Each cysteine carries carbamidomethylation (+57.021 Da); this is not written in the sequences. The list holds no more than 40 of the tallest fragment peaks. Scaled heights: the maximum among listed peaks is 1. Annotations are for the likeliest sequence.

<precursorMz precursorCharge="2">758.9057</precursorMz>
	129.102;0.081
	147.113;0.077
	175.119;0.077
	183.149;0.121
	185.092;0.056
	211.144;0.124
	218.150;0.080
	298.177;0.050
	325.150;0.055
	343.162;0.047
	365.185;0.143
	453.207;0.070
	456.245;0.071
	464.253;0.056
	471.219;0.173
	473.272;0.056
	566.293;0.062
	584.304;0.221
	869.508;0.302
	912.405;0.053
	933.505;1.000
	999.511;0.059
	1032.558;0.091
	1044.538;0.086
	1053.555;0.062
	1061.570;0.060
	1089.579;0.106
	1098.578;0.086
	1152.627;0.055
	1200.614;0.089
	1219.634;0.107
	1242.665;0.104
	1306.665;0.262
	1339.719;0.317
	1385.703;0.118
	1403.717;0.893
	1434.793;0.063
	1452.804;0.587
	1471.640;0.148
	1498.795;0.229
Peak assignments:
ion	m/z
y1-H2O	129.102
y1	147.113
a2	183.149
internal PS	185.092
b2	211.144
y2	218.150
b3	298.177
internal PSGT	343.162
y3	365.185
b5	456.245
y4	464.253
internal PSGTQ	471.219
b6-H2O	566.293
b6	584.304
y9-CH4SO	869.508
y9	933.505
y10-NH3	1044.538
b11	1053.555
y10	1061.570
b12	1152.627
y12	1219.634
y13-CH4SO	1242.665
y13	1306.665
y14-CH4SO	1339.719
y14-H2O	1385.703
y14	1403.717
Possible sequences: {"IPSGTQPGTTLVM[Oxidation]AK": "99%"}
Modified residues: oxidation on M13
Chemical formula: C65H113N17O22S
Precursor error: +0.1 ppm
Intensity explained: 73%
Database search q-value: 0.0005
Measured neutral mass: 1515.797 Da

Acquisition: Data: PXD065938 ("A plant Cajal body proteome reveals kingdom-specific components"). The specimen is from Nicotiana benthamiana. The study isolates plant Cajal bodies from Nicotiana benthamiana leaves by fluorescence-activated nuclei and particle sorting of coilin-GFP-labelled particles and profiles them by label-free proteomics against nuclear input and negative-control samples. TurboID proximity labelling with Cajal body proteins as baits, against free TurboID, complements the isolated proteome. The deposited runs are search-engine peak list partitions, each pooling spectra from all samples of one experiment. Sample conditions: material: leaf nuclear fractions and isolated Cajal bodies; extract: fluorescence-activated sorted nuclei and particles, crosslink reversed; method: label-free, Orbitrap Exploris 480, top20 HCD; pooled peak list. Digestion: trypsin. Where isotope peaks gave a fragment's charge, it was converted to its singly charged m/z.